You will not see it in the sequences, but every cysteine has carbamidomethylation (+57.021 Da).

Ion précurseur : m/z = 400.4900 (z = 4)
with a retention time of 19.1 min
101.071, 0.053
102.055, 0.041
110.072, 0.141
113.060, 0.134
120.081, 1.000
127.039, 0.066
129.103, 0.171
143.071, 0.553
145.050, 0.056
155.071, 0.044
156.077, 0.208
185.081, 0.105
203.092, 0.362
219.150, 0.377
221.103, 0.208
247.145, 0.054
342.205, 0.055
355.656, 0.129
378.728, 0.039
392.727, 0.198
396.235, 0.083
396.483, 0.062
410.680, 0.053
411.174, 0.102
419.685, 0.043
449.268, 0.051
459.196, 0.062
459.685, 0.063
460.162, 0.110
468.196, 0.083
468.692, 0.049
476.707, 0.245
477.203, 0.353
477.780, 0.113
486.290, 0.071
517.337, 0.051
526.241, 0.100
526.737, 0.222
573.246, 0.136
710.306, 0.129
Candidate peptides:
1) RRQLETLGQEKLK (0.90)
Theoretical neutral mass: 1597.9264 Da
Share of listed intensity explained: 14%
Protein's organism: Homo sapiens
Peak labels: 517.34 (y4); 342.21 (b5++); 392.73 (b6++); 449.27 (b7++); 477.78 (b8++); 129.10 (y1-H2O); 396.24 (prec-NH3++++); 101.07 (immonium Q); 102.06 (immonium E); 396.48 (prec-NH3++++ 13C)

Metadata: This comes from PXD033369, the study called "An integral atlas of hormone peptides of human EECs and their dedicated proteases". The sample analysed here came from Homo sapiens. The sample: genotype: wild type. Digestion enzyme: none used. Analysis was carried out on Orbitrap Exploris 480.